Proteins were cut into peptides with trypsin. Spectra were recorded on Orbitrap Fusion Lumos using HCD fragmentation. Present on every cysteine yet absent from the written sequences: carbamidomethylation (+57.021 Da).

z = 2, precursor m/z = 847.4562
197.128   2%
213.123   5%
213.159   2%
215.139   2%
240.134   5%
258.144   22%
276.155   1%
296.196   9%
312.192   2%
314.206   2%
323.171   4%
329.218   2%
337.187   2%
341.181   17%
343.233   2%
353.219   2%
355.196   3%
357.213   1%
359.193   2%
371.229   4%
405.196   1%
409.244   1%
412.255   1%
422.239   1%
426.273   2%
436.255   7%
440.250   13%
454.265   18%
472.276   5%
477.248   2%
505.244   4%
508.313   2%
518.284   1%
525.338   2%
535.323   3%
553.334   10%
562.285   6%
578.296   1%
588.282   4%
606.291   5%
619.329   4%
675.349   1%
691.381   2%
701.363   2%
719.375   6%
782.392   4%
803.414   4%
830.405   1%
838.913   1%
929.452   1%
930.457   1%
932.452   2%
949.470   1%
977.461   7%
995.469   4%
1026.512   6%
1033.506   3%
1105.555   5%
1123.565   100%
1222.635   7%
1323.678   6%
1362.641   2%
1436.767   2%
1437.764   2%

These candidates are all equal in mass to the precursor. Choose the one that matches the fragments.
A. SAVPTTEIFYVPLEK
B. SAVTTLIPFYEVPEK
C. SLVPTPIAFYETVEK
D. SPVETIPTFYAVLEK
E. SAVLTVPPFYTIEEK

Choice E (SAVLTVPPFYTIEEK). Matched fragment ions of the b and y series: 4 for A, 6 for B, 1 for C, 1 for D and 15 for E.

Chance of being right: 0.99
Annotation:
m/z 276.155: y2
m/z 405.196: y3
m/z 518.284: y4
m/z 619.329: y5
m/z 782.392: y6
m/z 929.452: y7
m/z 1026.512: y8
m/z 1123.565: y9
m/z 562.285: y9++
m/z 1222.635: y10
m/z 1323.678: y11
m/z 1436.767: y12
m/z 258.144: b3
m/z 371.229: b4
m/z 472.276: b5
m/z 505.244: y8-NH3++
m/z 1105.555: y9-H2O
m/z 240.134: b3-H2O
m/z 353.219: b4-H2O
m/z 454.265: b5-H2O
m/z 553.334: b6-H2O
m/z 343.233: a4
m/z 197.128: internal-VP
m/z 213.159: internal-VL
m/z 215.139: internal-LT
m/z 296.196: internal-VLT-H2O
m/z 314.206: internal-VLT
m/z 606.291: internal-PPFYT
m/z 719.375: internal-PPFYTI
m/z 930.457: y7 isotope
m/z 1437.764: y12 isotope